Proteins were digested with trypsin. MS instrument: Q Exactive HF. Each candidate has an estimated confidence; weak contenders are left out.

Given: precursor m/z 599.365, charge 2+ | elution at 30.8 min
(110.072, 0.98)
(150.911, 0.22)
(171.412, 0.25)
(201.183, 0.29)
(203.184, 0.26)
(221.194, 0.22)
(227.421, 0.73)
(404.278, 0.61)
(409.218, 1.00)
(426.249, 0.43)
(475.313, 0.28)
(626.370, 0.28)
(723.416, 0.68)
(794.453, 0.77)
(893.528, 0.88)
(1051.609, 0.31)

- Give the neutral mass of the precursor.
  1196.715 Da, where the mass equals 2 times (m/z − 1.00728).

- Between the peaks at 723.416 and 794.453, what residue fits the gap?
  A residue mass of 71.037, that of alanine (A), matches the observed gap of 71.037.

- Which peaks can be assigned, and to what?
  * 426.249 = y4+
* 626.370 = y6+ +TV
* 723.416 = y7+ +P
* 794.453 = y8+ +A
* 404.278 = b1+ +(itraq8)-V
* 475.313 = b2+ +A
* 409.218 = y4-NH3+

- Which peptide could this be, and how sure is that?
    (itraq8)-VAPTVPGPR [99%]

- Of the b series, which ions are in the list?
  b1 and b2.